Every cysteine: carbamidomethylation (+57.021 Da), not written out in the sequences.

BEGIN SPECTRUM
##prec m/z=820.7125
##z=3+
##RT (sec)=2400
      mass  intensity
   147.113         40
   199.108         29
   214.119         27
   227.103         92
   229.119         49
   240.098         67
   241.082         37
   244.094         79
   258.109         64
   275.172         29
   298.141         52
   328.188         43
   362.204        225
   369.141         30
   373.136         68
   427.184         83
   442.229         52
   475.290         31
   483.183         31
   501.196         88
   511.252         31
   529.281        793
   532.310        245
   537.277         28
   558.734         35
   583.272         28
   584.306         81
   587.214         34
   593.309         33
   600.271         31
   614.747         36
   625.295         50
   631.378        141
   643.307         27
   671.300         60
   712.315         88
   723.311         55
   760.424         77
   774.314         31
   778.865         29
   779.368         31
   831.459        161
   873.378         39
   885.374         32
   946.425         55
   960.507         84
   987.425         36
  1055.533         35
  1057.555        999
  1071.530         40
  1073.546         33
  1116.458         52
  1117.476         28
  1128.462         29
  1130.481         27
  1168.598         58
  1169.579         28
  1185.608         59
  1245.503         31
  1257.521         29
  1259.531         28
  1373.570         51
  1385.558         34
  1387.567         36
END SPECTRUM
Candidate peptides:
1. LDVNSNCVN(+0.98)EEQPEAEVGISQK - 95%
Modified residues: deamidation on N9; Molecular formula: C100H162N28O42S; Precursor error: +1.4 ppm; Measured neutral mass: 2459.116 Da
Assignments:
147.113 y1 +K
275.172 y2 +Q
362.204 y3 +S
475.290 y4 +I
532.310 y5 +G
631.378 y6 +V
760.424 y7 +E
831.459 y8 +A
960.507 y9 +E
1057.555 y10 +P
529.281 y10^2
1185.608 y11 +Q
593.309 y11^2
229.119 b2 +LD
328.188 b3 +V
442.229 b4 +N
643.307 b6 +SN
1168.598 y11-17
584.306 y11-18^2
511.252 b5-18
625.295 b6-18
885.374 b8-17
1128.462 b10-18
1257.521 b11-18
1385.558 b12-18
199.108 internal-PE-28
214.119 internal-VN
227.103 internal-PE
240.098 internal-EQ-18
258.109 internal-EQ
298.141 internal-PEA
427.184 internal-PEAE
583.272 internal-PEAEVG

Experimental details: Source organism: Homo sapiens. Protease used: trypsin. Acquired with HCD fragmentation.